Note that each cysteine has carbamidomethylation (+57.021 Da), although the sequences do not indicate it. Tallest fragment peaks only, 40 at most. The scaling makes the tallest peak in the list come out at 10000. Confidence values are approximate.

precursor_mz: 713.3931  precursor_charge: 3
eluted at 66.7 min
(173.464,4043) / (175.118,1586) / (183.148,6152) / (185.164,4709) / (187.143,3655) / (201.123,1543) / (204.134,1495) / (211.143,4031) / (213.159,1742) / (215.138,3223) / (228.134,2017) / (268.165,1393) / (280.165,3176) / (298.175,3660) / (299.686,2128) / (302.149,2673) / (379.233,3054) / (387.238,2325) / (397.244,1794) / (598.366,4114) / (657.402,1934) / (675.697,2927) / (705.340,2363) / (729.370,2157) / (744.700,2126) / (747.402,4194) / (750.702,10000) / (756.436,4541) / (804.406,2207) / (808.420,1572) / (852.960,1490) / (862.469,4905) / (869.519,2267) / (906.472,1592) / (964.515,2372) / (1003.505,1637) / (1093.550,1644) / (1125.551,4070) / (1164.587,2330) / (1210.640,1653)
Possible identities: {"LPGFPIVLHGASSVPQEYVK": "60%", "another sequence or form": "40%"}
Peak annotations:
- 183.148: a2
- 862.469: y7
- 211.143: b2
- 675.697: y19+++
- 964.515: y18++
- 1164.587: y11
- 268.165: b3

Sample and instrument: Digestion protease: trypsin. Spectra were recorded on Orbitrap Fusion using HCD fragmentation.